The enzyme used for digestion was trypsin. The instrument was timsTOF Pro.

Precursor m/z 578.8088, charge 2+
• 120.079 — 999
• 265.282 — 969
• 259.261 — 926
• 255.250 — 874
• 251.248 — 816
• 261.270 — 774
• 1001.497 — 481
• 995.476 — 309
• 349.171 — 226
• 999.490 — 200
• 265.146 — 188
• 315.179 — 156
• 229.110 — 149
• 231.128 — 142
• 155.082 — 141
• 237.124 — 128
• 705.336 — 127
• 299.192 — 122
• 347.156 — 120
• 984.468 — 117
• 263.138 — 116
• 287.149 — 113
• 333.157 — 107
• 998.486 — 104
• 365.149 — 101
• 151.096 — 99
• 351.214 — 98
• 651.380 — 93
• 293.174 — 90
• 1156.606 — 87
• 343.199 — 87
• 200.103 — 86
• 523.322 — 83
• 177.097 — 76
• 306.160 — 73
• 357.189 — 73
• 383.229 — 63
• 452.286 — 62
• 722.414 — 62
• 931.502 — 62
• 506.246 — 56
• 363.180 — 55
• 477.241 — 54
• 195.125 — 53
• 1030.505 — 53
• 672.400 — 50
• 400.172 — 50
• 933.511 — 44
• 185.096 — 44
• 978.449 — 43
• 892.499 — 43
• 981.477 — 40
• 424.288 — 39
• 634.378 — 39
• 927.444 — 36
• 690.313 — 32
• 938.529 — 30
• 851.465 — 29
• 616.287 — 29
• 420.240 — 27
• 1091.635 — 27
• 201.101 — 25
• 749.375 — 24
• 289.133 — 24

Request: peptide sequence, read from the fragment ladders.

The precursor's neutral mass is 1155.603 Da, given m/z 578.8088 and charge 2+.

From a start of water plus a proton (19.018), the y ions read from the C-terminal end:
y2 306.160: +287.142 = maybe M + R, or T + W; order not shown
y4 506.246: +200.086 = maybe A + E; order not shown
y6 705.336: +199.090 = maybe A + Q; order not shown
Step from the last y ion to MH+: 451.27 = F with the terminal +304.21

b ions in order from the N-terminus, measured from a proton (1.007):
b1 452.286: +451.279 = F with the terminal +304.21
b2 523.322: +71.036 = A
b3 651.380: +128.058 = Q
b4 722.414: +71.034 = A
b5 851.465: +129.051 = E
MH+ - H2O - last b ion: 287.13 = maybe M + R, or T + W; order not shown

Putting the steps together: [TMTpro]-FAQAE[287.142 Da]. This is not a full sequence.

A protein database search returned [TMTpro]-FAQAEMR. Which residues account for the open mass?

The gap of 287.142 is MR, calculated 287.142.
Calculated mass 1155.603 Da; observed 1155.603 Da.

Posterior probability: 0.98
What each peak is: 120.079: imm. F | 705.336: y6 | 651.380: b3 | 523.322: b2 | 306.160: y2 | 452.286: b1 | 722.414: b4 | 506.246: y4 | 424.288: a1 | 851.465: b5 | 616.287: y5-18 | 289.133: y2-17